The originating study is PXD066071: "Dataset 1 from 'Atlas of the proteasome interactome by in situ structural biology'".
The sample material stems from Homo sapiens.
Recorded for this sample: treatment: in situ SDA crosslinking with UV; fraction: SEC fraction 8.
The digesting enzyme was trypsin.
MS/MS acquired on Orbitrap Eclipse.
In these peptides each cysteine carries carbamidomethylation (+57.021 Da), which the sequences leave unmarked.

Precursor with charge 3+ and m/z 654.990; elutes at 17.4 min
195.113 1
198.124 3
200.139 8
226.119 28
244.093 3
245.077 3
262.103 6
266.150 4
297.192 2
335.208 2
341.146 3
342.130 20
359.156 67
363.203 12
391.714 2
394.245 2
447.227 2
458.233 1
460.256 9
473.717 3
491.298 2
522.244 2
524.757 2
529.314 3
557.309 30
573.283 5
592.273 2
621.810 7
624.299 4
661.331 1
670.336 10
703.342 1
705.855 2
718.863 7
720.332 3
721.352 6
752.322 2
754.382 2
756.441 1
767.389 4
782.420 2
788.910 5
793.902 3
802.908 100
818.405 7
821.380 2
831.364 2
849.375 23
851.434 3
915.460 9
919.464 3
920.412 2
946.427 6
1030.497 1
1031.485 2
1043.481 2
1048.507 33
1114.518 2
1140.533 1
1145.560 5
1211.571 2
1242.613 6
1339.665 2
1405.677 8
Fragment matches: y2 262.103 | y3 359.156 | y6 624.299 | y7 721.352 | y8 818.405 | y9 915.460 | b2 200.139 | b3 297.192 | b4 394.245 | b5 491.298 | b10 919.464 | b11 1048.507 | b11^2 524.757 | b12 1145.560 | b12^2 573.283 | b13 1242.613 | b13^2 621.810 | b14 1339.665 | b14^2 670.336 | b15^2 718.863 | b16^2 767.389 | b17^2 802.908 | b18^2 851.434 | y2-18 244.093 | y2-17 245.077 | y3-18 341.146 | y3-17 342.130 | y7-18 703.342 | b6-17^2 266.150 | b11-18 1030.497 | b11-17 1031.485 | b14-18^2 661.331 | b17-18^2 793.902 | PP internal 195.113 | PQ-28 internal 198.124 | PQ internal 226.119 | PPPA internal 363.203 | PPPPA internal 460.256 | PPPPPA internal 557.309
Shortlist:
- AKPPPGGGEQEPPPPPAPQD	99%
Molecular formula: C87H131N23O29 | Theoretical neutral mass: 1961.9483 Da | Intensity explained: 84% | Bond coverage: 13 of 19 | Protein: 26S proteasome non-ATPase regulatory subunit 3 (PSMD3, O43242) | Location: 15-34 | Protein's organism: Homo sapiens | Neutral mass: 1961.948 Da | Cleavage: one end was not made by the enzyme | Order taken from the database: A1-K2, G6-Q10, Q19-D20